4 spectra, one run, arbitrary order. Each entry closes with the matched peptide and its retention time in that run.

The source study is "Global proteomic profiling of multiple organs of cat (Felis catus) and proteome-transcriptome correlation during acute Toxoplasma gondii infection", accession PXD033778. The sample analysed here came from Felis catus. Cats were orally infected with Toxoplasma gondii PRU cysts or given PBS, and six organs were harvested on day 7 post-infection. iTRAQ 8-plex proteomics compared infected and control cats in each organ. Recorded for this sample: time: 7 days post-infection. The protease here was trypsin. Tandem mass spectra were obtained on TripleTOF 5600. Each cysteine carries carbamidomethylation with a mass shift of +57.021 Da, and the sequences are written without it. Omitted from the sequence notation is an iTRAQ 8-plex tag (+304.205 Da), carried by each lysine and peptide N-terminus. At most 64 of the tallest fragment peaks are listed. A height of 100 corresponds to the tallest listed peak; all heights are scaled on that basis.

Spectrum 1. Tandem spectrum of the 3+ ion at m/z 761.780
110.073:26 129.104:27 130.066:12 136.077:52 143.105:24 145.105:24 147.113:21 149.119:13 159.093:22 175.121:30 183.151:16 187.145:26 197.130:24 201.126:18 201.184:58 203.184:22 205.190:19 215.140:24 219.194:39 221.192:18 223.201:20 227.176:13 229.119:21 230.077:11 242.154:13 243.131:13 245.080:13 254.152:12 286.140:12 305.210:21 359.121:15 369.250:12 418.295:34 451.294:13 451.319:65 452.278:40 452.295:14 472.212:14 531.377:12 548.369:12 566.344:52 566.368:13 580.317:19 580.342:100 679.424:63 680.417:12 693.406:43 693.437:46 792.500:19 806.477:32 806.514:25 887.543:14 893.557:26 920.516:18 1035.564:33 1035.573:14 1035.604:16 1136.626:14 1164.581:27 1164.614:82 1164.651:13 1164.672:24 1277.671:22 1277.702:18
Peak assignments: y1 +K (451.319), y2 +D (566.344), y3 +L (679.424), y4 +I (792.500), y5 +T (893.557), b1 +F (452.278), b2 +Q (580.342), b3 +I (693.437), b4 +L (806.514), b6 +ND (1035.573), b7 +E (1164.614), b8 +I (1277.702), a7 (1136.626), int. NDE (359.121), whole tag (305.210)
Assignment: FQILNDEIITILDK
Confidence: 99%
RT: 53.6 min

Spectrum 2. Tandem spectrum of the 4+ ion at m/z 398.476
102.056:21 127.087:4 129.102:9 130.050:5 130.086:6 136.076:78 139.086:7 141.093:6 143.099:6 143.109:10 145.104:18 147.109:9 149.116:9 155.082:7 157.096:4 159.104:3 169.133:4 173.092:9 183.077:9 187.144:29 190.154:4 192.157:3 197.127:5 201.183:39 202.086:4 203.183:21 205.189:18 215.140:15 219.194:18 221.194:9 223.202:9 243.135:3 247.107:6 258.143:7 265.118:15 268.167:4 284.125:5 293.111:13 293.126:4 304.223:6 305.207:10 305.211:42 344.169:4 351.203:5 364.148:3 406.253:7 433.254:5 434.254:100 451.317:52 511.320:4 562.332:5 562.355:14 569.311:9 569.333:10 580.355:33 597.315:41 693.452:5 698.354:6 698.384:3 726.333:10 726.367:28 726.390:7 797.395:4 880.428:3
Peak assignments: y1 +K (451.317), y2 +E (580.355), y3 +L (693.452), b1 +E (434.254), b2 +Y (597.315), b3 +E (726.367), b4 +A (797.395), y2-H2O (562.355), b5-H2O (880.428), a1 (406.253), a3 (698.354), int. AT-H2O (155.082), int. AT (173.092), int. TL-CO (187.144), int. TL-H2O (197.127), int. TL (215.140), int. LE (243.135), int. YE-CO (265.118), int. YE (293.111), int. YEA (364.148), imm. E (102.056), imm. Y (136.076), whole tag (305.211)
Assignment: EYEATLEK
Confidence: 99%
RT: 23.9 min

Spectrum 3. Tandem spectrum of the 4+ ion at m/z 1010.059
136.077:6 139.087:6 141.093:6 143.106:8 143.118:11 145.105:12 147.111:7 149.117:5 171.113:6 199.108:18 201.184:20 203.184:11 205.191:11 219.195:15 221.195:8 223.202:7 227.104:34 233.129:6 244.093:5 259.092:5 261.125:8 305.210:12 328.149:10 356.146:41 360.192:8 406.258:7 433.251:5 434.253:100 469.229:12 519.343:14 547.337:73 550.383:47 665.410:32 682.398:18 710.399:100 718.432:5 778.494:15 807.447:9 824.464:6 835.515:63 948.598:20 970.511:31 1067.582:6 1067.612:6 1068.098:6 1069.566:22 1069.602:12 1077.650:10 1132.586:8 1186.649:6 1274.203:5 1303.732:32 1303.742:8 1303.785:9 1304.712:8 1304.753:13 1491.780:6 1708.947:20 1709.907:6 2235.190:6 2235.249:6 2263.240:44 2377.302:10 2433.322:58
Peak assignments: y2 +KV (550.383), y3 +D (665.410), y4 +L (778.494), y5 +G (835.515), y6 +L (948.598), y7 +E (1077.650), y9 +PE (1303.742), b1 +E (434.253), b2 +I (547.337), b3 +Y (710.399), b4 +P (807.447), b5 +Y (970.511), b11 (1708.947), b15²⁺ (1067.582), b18 +ELG (2433.322), a1 (406.258), a2 (519.343), a3 (682.398), int. LG-CO (143.118), int. LG (171.113), int. PT (199.108), int. NE (244.093), int. EE (259.092), int. TPE (328.149), int. PEE (356.146), int. PYV (360.192), int. PEEL (469.229), int. GLDK (718.432), imm. Y (136.077), whole tag (305.210)
Assignment: EIYPYVIQELRPTLNELGISTPEELGLDKV
Confidence: 99%
RT: 53.2 min

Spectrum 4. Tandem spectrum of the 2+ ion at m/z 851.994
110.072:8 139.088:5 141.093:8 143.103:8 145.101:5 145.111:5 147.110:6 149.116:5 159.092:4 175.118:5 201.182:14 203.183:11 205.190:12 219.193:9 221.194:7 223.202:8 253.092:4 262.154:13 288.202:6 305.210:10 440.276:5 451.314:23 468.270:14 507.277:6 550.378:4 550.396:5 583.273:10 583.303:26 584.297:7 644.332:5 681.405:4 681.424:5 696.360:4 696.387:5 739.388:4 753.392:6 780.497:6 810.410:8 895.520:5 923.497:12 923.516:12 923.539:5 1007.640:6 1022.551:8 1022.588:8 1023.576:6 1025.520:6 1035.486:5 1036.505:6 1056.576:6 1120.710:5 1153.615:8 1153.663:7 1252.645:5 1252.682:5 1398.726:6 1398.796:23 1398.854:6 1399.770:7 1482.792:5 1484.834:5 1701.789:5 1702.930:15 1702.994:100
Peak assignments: y1 +K (451.314), y2 +V (550.378), y3 +M (681.424), y4 +V (780.497), y7 +GGL (1007.640), y8 +L (1120.710), b1 +Y (468.270), b2 +D (583.303), b3 +L (696.387), b6 +GGL (923.516), b7 +V (1022.588), b8 +M (1153.615), b9 +V (1252.682), a1 (440.276), a6 (895.520), precursor (1702.994), whole tag (305.210)
Assignment: YDLGGLVMVK
Confidence: 90%
RT: 39.9 min